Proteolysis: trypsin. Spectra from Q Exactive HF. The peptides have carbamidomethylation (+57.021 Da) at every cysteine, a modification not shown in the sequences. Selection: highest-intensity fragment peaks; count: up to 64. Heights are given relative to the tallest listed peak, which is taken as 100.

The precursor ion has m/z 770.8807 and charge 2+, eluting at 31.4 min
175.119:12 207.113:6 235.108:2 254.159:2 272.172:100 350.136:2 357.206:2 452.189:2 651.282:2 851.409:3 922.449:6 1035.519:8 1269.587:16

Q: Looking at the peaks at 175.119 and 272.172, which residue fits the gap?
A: gap=97.053; residue=proline (P); residue mass=97.053

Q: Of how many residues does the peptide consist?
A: The peptide has 14 residues.

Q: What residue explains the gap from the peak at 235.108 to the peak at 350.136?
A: Gap of 115.028 observed, consistent with residue mass 115.027 for aspartate (D).

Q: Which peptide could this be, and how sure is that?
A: SFDGVIAQHAQDPR
Confidence in the match: 99%

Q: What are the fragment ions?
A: 175.119: y1; 272.172: y2; 851.409: y7; 922.449: y8; 235.108: b2; 350.136: b3; 1269.587: b12; 254.159: y2-H2O; 207.113: a2; 452.189: HAQD internal

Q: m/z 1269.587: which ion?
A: The m/z 1269.587 peak is b12, meaning the first 12 residues (SFDGVIAQHAQD), charge 1+.

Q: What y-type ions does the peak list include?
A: y1, y2, y7 and y8.

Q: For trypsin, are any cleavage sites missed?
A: No missed sites.